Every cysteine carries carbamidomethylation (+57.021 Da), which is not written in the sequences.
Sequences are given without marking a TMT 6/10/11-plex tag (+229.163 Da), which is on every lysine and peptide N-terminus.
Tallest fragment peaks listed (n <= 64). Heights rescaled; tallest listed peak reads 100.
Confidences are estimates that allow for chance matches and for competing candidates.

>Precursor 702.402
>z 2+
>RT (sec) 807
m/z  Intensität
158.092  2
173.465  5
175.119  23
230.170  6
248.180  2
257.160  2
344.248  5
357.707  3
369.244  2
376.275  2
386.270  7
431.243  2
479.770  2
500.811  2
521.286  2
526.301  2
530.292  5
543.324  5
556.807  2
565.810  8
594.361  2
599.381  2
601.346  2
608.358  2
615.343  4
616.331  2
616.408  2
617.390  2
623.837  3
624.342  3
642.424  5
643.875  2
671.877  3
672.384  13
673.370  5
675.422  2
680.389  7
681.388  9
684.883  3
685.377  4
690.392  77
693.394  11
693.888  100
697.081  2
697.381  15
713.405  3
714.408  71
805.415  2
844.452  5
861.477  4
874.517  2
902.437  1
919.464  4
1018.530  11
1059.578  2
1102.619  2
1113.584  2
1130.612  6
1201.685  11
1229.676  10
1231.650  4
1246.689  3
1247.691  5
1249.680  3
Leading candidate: RVNDFPTAVR [0.99]
PTMs: only the fixed ones; Monoisotopic mass: 1402.7884 Da; Explained intensity: 82%; Species: Chaetomium thermophilum; Precursor neutral mass: 1402.789 Da
Interpreted peaks:
- y1-NH3, 158.092
- y1, 175.119
- cleaved tag, 230.170
- y2-NH3, 257.160
- b1, 386.270
- b5++, 431.243
- b6++, 479.770
- b7-H2O++, 521.286
- y5-NH3, 526.301
- b7++, 530.292
- y5, 543.324
- b8-H2O++, 556.807
- b8++, 565.810
- b3, 599.381
- b9++, 615.343
- y6-H2O, 672.384
- y6-NH3, 673.370
- y6, 690.392
- precursor-H2O++, 693.394
- precursor-NH3++, 693.888
- b4-NH3, 697.381
- b4, 714.408
- y7, 805.415
- b5-NH3, 844.452
- b5, 861.477
- y8-NH3, 902.437
- y8, 919.464
- y9, 1018.530
- b7, 1059.578
- a8, 1102.619
- b8-NH3, 1113.584
- b8, 1130.612
- a9, 1201.685
- b9, 1229.676

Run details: The sample was obtained from Thermochaetoides thermophila. Experimental condition: strain: CGMCC 3.17990; material: mycelium; medium: CCM medium; time: 3 days growth; temperature: 30, 50 and 55 °C mixed in one TMT set; fraction: 18. The proteins had been digested by trypsin. Fragment spectra were generated by HCD and measured on Q Exactive Plus.